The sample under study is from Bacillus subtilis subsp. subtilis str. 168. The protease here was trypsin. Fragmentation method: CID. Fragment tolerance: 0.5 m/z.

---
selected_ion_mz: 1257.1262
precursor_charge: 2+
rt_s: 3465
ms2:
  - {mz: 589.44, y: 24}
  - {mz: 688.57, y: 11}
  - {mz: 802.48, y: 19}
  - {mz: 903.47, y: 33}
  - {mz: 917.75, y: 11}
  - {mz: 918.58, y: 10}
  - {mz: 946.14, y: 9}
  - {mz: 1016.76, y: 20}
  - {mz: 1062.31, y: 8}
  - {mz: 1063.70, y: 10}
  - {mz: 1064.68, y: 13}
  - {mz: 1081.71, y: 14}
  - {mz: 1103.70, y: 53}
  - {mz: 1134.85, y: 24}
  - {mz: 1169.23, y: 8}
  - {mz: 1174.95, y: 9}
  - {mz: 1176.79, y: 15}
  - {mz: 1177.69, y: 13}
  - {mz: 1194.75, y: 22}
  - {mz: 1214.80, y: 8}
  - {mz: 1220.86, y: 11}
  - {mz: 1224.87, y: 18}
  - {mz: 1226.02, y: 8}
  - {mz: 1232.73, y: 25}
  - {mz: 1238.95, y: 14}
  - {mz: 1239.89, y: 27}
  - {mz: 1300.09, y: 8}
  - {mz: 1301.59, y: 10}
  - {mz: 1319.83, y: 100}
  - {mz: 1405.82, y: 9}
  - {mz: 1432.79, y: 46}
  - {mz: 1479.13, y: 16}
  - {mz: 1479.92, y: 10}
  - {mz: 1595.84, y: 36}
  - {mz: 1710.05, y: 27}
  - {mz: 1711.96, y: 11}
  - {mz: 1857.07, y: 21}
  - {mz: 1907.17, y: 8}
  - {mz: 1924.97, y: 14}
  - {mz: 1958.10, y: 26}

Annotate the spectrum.
589.44: y(5), 688.57: y(6) +V, 802.48: y(7) +N, 903.47: y(8) +T, 1016.76: y(9) +L, 1103.70: y(10) +S, 1232.73: y(11) +E, 1319.83: y(12) +S, 1432.79: y(13) +I, 1595.84: y(14) +Y, 1710.05: y(15) +N, 1857.07: y(16) +F, 1958.10: y(17) +T, 1081.71: b(10), 1194.75: b(11) +I, 1711.96: b(16), 1924.97: b(18) +NV, 1214.80: y(11)-H2O, 1063.70: b(10)-H2O, 1064.68: b(10)-NH3, 1176.79: b(11)-H2O, 1907.17: b(18)-H2O

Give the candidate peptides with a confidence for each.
{"GQAVAETFNYISESLTNVQSNLK": "99%"}

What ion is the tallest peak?
mz=1319.83; ion=y(12); description=the last 12 residues (SESLTNVQSNLK), charge 1+

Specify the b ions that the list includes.
b10, b11, b16 and b18.

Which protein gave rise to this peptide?
Flagellar hook-associated protein 1 (flgK, P39810), residues 148 to 170.

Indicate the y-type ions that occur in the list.
y5, y6, y7, y8, y9, y10, y11, y12, y13, y14, y15, y16 and y17.